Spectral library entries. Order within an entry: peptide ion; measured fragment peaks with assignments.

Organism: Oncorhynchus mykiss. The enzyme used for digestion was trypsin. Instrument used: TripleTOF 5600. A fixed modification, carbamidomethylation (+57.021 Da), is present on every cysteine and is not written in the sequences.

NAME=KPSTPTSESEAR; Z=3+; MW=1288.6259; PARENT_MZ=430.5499
208.95, Intensität 5
210.95, Intensität 3
217.08, Intensität 9 (internal SE)
226.16, Intensität 5 (b2)
242.15, Intensität 6
244.16, Intensität 4
246.16, Intensität 21 (y2)
268.13, Intensität 4
316.90, Intensität 5
320.92, Intensität 7
358.86, Intensität 7
375.20, Intensität 17 (y3)
376.86, Intensität 30
394.87, Intensität 21
396.22, Intensität 9 (b4-H2O)
412.87, Intensität 8
414.24, Intensität 32 (b4)
420.69, Intensität 11
460.25, Intensität 8
462.23, Intensität 100 (y4)
466.23, Intensität 3
566.33, Intensität 13
573.26, Intensität 11 (y5-H2O)
591.27, Intensität 35 (y5)
594.33, Intensität 16 (b6-H2O)
602.34, Intensität 3
612.33, Intensität 32 (b6)
642.30, Intensität 4
660.30, Intensität 12 (y6-H2O)
664.32, Intensität 3
678.30, Intensität 7
678.31, Intensität 64 (y6)
681.35, Intensität 22 (b7-H2O)
682.29, Intensität 3
699.37, Intensität 16 (b7)
704.34, Intensität 3
743.34, Intensität 3
761.33, Intensität 3 (y7-H2O)
779.34, Intensität 6 (y7)
788.35, Intensität 1
789.33, Intensität 1
810.41, Intensität 3 (b8-H2O)
828.41, Intensität 8 (b8)
838.41, Intensität 1
840.39, Intensität 5
858.40, Intensität 5 (y8-H2O)
897.46, Intensität 1
1253.61, Intensität 17
1271.62, Intensität 21
1289.65, Intensität 16
//
Confidence: 99%

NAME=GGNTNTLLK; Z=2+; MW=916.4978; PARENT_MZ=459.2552
200.14, Intensität 11
214.12, Intensität 11
215.14, Intensität 7
216.10, Intensität 14
222.13, Intensität 7
229.09, Intensität 7 (b3)
254.12, Intensität 11
260.20, Intensität 33 (y2)
272.15, Intensität 18
281.06, Intensität 11
285.16, Intensität 14
312.16, Intensität 22
369.21, Intensität 14
373.27, Intensität 29 (y3)
379.13, Intensität 14
390.20, Intensität 18
393.23, Intensität 21 (y7-H2O++)
393.72, Intensität 18 (y7-NH3++)
442.20, Intensität 25
450.21, Intensität 19
450.25, Intensität 43 (p-H2O++)
450.74, Intensität 77 (p-NH3++)
474.33, Intensität 25 (y4)
489.27, Intensität 18
588.36, Intensität 54 (y5)
591.26, Intensität 15
618.37, Intensität 25
640.30, Intensität 14 (b7-H2O)
646.35, Intensität 18
689.42, Intensität 100 (y6)
697.37, Intensität 21
704.36, Intensität 33
705.33, Intensität 14
718.37, Intensität 12
726.38, Intensität 14
754.37, Intensität 14 (b8-NH3)
779.42, Intensität 7
785.44, Intensität 7 (y7-H2O)
786.43, Intensität 7 (y7-NH3)
787.43, Intensität 11
789.31, Intensität 14
796.44, Intensität 11
803.45, Intensität 43 (y7)
804.44, Intensität 32
1079.61, Intensität 7
1237.63, Intensität 4
//
Confidence: 99%